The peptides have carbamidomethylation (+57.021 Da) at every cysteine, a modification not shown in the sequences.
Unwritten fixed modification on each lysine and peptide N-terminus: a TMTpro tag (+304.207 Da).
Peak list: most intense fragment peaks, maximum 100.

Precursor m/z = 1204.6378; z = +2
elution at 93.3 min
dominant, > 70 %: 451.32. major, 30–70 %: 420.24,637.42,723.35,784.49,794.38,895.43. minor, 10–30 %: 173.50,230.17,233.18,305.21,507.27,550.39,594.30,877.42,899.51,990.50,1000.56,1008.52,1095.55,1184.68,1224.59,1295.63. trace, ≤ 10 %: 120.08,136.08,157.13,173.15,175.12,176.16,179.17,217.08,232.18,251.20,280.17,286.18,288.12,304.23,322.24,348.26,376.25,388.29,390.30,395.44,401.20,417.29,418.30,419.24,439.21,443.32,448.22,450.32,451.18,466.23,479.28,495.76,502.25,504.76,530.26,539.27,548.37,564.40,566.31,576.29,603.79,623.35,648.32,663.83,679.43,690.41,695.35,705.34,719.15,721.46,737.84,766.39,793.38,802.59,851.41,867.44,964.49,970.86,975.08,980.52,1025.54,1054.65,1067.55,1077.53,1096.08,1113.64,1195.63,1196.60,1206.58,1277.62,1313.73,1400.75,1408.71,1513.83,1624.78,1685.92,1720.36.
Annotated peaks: y1 at 451.32, y2 at 550.39, y3 at 637.42, y4 at 784.49, y5 at 899.51, y6 at 1000.56, y7 at 1113.64, y8 at 1184.68, y9 at 1313.73, y10 at 1400.75, y11 at 1513.83, y13 at 1685.92, b1 at 420.24, b2 at 507.27, b3 at 594.30, b4 at 723.35, b5 at 794.38, b6 at 895.43, b7 at 1008.52, b8 at 1095.55, b9 at 1224.59, b10 at 1295.63, b11 at 1408.71, b13 at 1624.78, b3-H2O at 576.29, b4-H2O at 705.34, b6-H2O at 877.42, b7-H2O at 990.50, b8-H2O at 1077.53, b9-H2O at 1206.58, b10-H2O at 1277.62, a2 at 479.28, a3 at 566.31, a4 at 695.35, a5 at 766.39, a6 at 867.44, a7 at 980.52, a8 at 1067.55, a9 at 1196.60, p-H2O++ at 1195.63, int(SE) at 217.08, int(ATL) at 286.18, int(SEA) at 288.12, int(LSEA) at 401.20, int(TDFS) at 451.18, imm(F) at 120.08, whole tag at 305.21
Peptide call: DSSEATLSEALTDFSVK 99%
PTMs: only the fixed ones
Chemical formula: C92[13C]14H172N20[15N]4O38
Calculated mass: 2407.2615 Da
Precursor mass error: -0.2 ppm
Matched intensity: 76%
Cleavages seen: 16 of 16
From protein: Plasma protease C1 inhibitor (Serping1, Q6P734)
Residues: 141-157
Taxon: Rattus norvegicus
Measured neutral mass: 2407.261 Da
Order not shown by the fragments: none

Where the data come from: This one is from Rattus norvegicus. Experimental condition: material: whole brain. Enzyme used for proteolysis: trypsin. Mass spectrometer Orbitrap Fusion, fragmentation HCD.